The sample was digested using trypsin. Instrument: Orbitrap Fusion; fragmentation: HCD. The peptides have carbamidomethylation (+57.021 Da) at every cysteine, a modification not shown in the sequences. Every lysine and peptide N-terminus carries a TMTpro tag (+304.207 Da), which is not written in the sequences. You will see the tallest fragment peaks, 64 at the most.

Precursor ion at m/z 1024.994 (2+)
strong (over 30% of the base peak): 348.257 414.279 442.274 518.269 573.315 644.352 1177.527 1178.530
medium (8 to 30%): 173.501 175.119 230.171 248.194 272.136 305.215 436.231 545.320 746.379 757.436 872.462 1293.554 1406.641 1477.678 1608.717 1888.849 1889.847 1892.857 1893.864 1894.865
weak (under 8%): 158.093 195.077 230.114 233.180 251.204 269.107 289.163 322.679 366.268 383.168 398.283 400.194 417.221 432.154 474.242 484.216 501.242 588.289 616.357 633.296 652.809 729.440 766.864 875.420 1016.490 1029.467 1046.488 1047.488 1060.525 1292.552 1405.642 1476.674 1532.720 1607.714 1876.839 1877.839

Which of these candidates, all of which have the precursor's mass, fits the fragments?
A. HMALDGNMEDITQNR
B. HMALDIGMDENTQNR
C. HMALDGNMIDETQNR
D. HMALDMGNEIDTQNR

D, which is HMALDMGNEIDTQNR.

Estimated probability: 99%
Peak assignments:
175.119,y_1
289.163,y_2
417.221,y_3
518.269,y_4
633.296,y_5
746.379,y_6
875.420,y_7
1046.488,y_9
1177.527,y_10
1292.552,y_11
1405.642,y_12
1476.674,y_13
1607.714,y_14
442.274,b_1
573.315,b_2
644.352,b_3
757.436,b_4
872.462,b_5
1060.525,b_7
158.093,y_1-NH3
272.136,y_2-NH3
400.194,y_3-NH3
501.242,y_4-NH3
1029.467,y_9-NH3
414.279,a_1
545.320,a_2
616.357,a_3
729.440,a_4
1016.490,p-NH3++
230.114,int TQ
432.154,int MGNE
305.215,intact tag
1178.530,y_10 iso1
1293.554,y_11 iso1